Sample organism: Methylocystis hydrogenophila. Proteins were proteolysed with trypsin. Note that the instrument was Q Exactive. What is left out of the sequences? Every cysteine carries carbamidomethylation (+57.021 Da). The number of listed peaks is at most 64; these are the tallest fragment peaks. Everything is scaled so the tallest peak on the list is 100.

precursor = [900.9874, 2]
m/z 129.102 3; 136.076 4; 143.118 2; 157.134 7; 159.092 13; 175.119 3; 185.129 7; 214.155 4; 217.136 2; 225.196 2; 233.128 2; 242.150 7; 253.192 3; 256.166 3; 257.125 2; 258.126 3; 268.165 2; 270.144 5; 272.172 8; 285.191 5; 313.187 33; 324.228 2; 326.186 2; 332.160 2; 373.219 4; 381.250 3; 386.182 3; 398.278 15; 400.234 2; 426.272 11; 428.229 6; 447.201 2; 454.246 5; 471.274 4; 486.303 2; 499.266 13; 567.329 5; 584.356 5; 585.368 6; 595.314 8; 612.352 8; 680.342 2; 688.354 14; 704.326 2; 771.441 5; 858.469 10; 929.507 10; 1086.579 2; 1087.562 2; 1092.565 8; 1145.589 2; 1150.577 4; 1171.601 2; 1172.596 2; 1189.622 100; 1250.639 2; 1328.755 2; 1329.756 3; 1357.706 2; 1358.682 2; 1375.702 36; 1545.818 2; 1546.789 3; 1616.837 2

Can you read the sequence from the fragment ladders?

Converting the precursor at m/z 900.9874 (2+) to neutral mass gives 1799.960 Da.

y ions: C-terminus first, starting mass water plus a proton (19.018):
y1 175.119: +156.101 = R
y2 272.172: +97.053 = P
y3 373.219: +101.047 = T
y4 486.303: +113.084 = L/I
y5 585.368: +99.065 = V
y(n) 771.441: +186.073 = tentatively W, or A + D, or E + G, order unknown
y(n) 858.469: +87.028 = S
y(n) 929.507: +71.038 = A
y(n) 1092.565: +163.058 = Y
y(n) 1189.622: +97.057 = P
y(n) 1375.702: +186.080 = W
y(n) 1545.818: +170.116 = tentatively A + V, or G + L/I, order unknown
y(n) 1616.837: +71.019 = A
The last y ion falls 184.13 short of MH+, which corresponds to tentatively A + L/I, order unknown

Start at 1.007 (a proton) and follow the b series from the N-terminus:
b2 185.129: +184.122 = tentatively A + L/I, order unknown
b3 256.166: +71.037 = A
b4 313.187: +57.021 = G
b5 426.272: +113.085 = L/I
b6 612.352: +186.080 = W
b(n) 1087.562: +475.210 = residues not identified by this step

b 1087.562 plus y 771.441 differs from the neutral mass plus two protons by 57.03 = G
b 1087.562 plus y 585.368 differs from the neutral mass plus two protons by 129.04 = E

These singly charged ions give only part of the sequence: [184.122 Da]AGLWPYASGEVLTPR. Mass does not tell L from I, so L stands for either.

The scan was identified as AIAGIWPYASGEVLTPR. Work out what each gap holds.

184.122: AI, 184.121 by calculation
The peptide's calculated mass is 1799.957 Da.

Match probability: 0.99
Assignments:
imm. Y 136.08
a2 157.13
imm. W 159.09
y1 175.12
b2 185.13
internal IAG 242.15
b3 256.17
y2 272.17
a4 285.19
b4 313.19
internal PYA 332.16
y3 373.22
a5 398.28
b5 426.27
internal AGIW 428.23
internal WPY 447.20
internal GIWP 454.25
y4 486.30
a6 584.36
y5 585.37
y11^2 595.31
b6 612.35
y12^2 688.35
y7 771.44
y8 858.47
y9 929.51
b11 1087.56
y10 1092.57
y11-18 1171.60
y11-17 1172.60
y11 1189.62
y12-17 1358.68
y12 1375.70
y14 1545.82
y15 1616.84